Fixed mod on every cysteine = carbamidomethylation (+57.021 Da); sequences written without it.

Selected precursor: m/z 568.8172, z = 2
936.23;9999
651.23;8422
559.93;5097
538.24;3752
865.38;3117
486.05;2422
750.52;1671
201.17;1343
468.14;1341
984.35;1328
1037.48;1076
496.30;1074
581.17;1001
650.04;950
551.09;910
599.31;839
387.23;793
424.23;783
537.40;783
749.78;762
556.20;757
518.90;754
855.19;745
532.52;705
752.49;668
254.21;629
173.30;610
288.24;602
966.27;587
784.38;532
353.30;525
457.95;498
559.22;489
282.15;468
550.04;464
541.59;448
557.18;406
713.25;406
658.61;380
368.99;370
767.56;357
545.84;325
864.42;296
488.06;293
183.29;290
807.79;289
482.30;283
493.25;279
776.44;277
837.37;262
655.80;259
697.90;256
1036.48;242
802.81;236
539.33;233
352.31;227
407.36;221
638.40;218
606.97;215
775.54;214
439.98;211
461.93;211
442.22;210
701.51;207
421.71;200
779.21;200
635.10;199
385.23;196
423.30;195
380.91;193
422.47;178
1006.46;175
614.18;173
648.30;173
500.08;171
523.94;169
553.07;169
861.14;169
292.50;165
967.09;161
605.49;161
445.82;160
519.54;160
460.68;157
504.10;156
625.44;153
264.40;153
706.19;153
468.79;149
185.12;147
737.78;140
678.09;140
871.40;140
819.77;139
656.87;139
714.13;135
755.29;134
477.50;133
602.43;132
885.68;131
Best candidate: VTADVINAAEK[Label:13C(6)]
P(correct): 0.99
Modified residues: a heavy SILAC label on K11; Formula: C42[13C]6H83N13O18; Backbone bonds with an ion: 10 of 10; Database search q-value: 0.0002; Protein match: D-3-phosphoglycerate dehydrogenase (Phgdh, Q61753); Location: 59-69; Protein's organism: Mus musculus; Precursor neutral mass: 1135.620 Da; Order not shown by the fragments: none
What each peak is:
b2: 201.17
b3-H2O: 254.21
y2: 282.15
y3: 353.30
b4-H2O: 368.99
b4: 387.23
y4: 424.23
b5-H2O: 468.14
b5: 486.05
y5: 538.24
y5 iso1: 539.33
precursor-H2O^2: 559.93
b6-H2O: 581.17
b6: 599.31
y6: 651.23
b7: 713.25
b7 iso1: 714.13
y7: 750.52
b8: 784.38
b9-H2O: 837.37
y8: 865.38
y9: 936.23
b10: 984.35
y10: 1037.48

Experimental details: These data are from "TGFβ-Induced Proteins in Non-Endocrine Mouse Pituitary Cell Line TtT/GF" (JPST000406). Derived from Mus musculus. The sample: strain: TtT/GF; material: cultured cells; silac mix: vehicle (light) and SB431542 TGFβ receptor I inhibitor (heavy); fraction: fraction 4. Protease for the digest: trypsin. Data were collected on LTQ Orbitrap. Expect fragment mass errors of up to 0.5 m/z.